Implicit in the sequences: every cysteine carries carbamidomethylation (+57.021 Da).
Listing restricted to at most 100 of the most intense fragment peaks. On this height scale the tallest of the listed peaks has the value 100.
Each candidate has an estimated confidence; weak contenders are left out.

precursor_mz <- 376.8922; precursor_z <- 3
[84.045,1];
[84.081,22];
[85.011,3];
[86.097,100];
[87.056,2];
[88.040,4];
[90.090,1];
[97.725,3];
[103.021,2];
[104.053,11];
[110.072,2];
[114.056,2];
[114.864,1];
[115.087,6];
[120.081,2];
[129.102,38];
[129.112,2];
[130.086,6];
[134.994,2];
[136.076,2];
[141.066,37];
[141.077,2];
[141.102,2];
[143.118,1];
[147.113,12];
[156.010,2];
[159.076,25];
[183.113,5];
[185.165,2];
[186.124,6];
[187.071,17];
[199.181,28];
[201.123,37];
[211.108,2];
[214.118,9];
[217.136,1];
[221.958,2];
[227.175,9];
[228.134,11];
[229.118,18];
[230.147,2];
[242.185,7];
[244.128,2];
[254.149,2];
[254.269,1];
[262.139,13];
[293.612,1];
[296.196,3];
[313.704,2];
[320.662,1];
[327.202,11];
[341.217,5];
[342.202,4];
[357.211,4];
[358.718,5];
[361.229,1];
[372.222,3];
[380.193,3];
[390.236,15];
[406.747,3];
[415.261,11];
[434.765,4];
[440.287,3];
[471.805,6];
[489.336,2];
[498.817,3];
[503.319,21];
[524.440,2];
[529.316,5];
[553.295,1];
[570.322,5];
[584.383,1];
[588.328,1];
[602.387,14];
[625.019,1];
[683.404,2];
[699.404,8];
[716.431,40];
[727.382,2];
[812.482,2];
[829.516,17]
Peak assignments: 147.11: y1+, 262.14: y2+, 390.24: y3+, 503.32: y4+, 602.39: y5+, 716.43: y6+, 358.72: y6++, 829.52: y7+, 415.26: y7++, 471.81: y8++, 529.32: y9++, 187.07: b2+, 129.10: y1-H2O+, 130.09: y1-NH3+, 244.13: y2-H2O+, 372.22: y3-H2O+, 584.38: y5-H2O+, 699.40: y6-NH3+, 812.48: y7-NH3+, 406.75: y7-NH3++, 159.08: a2+, 186.12: int NV-CO, 199.18: int LL-CO, 201.12: int DL-CO, 214.12: int NV, 227.18: int LL, 228.13: int LN, 229.12: int DL, 242.19: int LK, 327.20: int LNV, 341.22: int LLN, 342.20: int DLL, 357.21: int LKD, 440.29: int LLNV, 84.08: immonium K-NH3, 86.10: immonium L/I, 87.06: immonium N, 88.04: immonium D
ID: ADLLNVLKDK, 99%
Mods: none
Calculated monoisotopic mass: 1127.6550 Da
Precursor mass error: -0.2 ppm
Matched intensity: 80%
Protein: Phosphate acetyltransferase (pta, P65862)
Species: Staphylococcus aureus
Stretches of unproven order: none

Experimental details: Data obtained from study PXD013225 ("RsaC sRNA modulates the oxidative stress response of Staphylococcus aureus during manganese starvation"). The biological material was derived from Staphylococcus aureus. The sample: material: cytoplasmic proteins; method: label-free nanoLC-MS/MS. The enzyme used for digestion was trypsin.